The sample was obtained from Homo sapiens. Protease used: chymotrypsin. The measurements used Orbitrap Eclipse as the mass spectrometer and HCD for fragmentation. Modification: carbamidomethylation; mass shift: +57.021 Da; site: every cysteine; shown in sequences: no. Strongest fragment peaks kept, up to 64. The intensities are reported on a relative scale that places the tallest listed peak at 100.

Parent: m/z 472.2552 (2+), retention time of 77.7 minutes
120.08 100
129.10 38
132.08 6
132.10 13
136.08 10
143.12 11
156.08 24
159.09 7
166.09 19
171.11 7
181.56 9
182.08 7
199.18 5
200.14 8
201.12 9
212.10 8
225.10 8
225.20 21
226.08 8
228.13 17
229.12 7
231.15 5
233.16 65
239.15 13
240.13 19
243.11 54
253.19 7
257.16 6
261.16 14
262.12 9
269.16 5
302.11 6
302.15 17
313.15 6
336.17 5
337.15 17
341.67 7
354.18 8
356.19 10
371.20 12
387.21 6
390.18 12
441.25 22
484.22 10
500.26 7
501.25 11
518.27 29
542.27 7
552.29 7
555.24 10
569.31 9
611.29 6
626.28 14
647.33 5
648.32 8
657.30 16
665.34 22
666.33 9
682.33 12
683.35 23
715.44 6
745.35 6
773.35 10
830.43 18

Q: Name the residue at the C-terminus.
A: That is phenylalanine (F).

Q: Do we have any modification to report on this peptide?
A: No, nothing to report.

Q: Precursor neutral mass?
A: 942.496 Da [(m/z − 1.00728) × 2].

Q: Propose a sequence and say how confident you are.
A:
  IFNQKFF [0.99]

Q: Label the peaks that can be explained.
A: 166.09 = y1 | 313.15 = y2 | 441.25 = y3 | 569.31 = y4 | 683.35 = y5 | 830.43 = y6 | 261.16 = b2 | 552.29 = y4-NH3 | 233.16 = a2 | 371.20 = internal NQK | 390.18 = internal FNQ | 518.27 = internal FNQK | 120.08 = Imm-F